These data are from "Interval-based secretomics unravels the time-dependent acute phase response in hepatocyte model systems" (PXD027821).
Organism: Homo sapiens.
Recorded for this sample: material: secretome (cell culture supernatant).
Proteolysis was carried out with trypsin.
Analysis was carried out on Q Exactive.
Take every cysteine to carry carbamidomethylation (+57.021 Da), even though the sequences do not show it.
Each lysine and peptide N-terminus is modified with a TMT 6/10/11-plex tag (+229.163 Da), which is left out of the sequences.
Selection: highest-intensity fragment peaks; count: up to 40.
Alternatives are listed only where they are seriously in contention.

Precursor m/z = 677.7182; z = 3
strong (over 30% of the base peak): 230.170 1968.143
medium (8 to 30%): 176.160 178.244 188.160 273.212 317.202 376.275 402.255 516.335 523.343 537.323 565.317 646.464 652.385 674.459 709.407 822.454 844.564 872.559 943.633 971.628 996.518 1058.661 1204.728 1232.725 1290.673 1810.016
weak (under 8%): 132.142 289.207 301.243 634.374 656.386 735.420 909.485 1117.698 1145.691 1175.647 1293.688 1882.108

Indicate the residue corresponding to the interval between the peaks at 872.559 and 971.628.
Observed difference: 99.069. Matching residue: valine (V). Residue mass: 99.068.

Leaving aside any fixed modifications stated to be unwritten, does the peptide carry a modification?
Yes, report oxidation on M9.

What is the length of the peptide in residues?
12 residues long.

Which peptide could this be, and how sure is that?
SKPTVSSSM[Oxidation]EFK
Assignment confidence: almost certain, 99%

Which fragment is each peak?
{"376.275": "y1", "523.343": "y2", "652.385": "y3", "317.202": "b1", "674.459": "b2", "872.559": "b4", "971.628": "b5", "1058.661": "b6", "1145.691": "b7", "1232.725": "b8", "634.374": "y3-H2O", "735.420": "y4-CH4SO", "822.454": "y5-CH4SO", "909.485": "y6-CH4SO", "996.518": "y7-CH4SO", "1293.688": "y10-CH4SO", "289.207": "a1", "646.464": "a2", "844.564": "a4", "943.633": "a5", "1117.698": "a7", "1204.728": "a8", "656.386": "precursor-CH4SO+++", "230.170": "intact tag"}

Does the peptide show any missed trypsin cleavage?
None present.

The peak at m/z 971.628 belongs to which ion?
The signal at m/z 971.628 is annotated b5: the first 5 residues (SKPTV), charge 1+.